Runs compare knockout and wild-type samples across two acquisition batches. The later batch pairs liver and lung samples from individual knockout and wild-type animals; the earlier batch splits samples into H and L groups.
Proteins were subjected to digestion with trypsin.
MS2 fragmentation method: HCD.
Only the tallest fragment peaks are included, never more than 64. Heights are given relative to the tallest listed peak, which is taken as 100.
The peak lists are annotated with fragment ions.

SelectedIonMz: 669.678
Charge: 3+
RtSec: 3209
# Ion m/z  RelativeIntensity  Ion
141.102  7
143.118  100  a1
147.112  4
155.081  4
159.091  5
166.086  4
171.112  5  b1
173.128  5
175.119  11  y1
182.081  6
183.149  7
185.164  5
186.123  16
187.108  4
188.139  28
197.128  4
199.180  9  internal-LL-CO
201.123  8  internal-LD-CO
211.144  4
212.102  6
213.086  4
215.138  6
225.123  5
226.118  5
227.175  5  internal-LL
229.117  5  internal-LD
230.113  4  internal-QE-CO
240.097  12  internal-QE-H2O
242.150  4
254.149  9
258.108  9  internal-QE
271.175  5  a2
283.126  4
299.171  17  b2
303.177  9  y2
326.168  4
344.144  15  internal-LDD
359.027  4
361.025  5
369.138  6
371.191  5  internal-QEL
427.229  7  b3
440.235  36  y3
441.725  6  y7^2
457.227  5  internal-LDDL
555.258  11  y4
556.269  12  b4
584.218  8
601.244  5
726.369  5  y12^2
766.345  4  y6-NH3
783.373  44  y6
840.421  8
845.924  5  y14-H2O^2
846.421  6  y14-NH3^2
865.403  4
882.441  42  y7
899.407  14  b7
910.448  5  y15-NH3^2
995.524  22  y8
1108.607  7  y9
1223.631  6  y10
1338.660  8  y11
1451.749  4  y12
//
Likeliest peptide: (+57.02)-LQQELDDLLVDLDHQR
Assignment confidence: good
PTMs: carbamidomethylation on the N-terminus
Molecular formula: C85H139N25O31
Theoretical neutral mass: 2006.0069 Da
Share of listed intensity explained: 71%
Bonds covered: 14 of 15
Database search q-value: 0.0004